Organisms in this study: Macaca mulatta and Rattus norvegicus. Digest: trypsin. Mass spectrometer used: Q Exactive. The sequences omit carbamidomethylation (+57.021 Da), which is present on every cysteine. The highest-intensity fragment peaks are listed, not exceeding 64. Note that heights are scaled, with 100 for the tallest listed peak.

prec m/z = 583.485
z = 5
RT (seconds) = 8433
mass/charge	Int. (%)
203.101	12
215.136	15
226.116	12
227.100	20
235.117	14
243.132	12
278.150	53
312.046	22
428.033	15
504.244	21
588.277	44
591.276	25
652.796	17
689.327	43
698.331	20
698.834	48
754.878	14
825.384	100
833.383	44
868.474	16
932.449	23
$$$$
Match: KDEGKAPHWTSASLTEAAAHPHSPEMK
How sure: very likely, 90%
Elemental formula: C126H193N37O41S
Monoisotopic mass: 2912.3875 Da
Intensity explained: 71%
Bonds covered: 8 of 26
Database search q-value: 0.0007
Measured neutral mass: 2912.389 Da
Order not shown by the fragments: K1-S13, A17-H20, P21-H22, P24-E25, M26-K27
Peak annotations: 278.150 y2 | 504.244 y4 | 591.276 y5 | 825.384 y7 | 588.277 y11++ | 652.796 y12++ | 698.331 b13++ | 754.878 b14++ | 226.116 b2-H2O | 227.100 b2-NH3 | 689.327 b13-H2O++ | 932.449 b18-NH3++ | 215.136 internal-LT | 235.117 internal-PH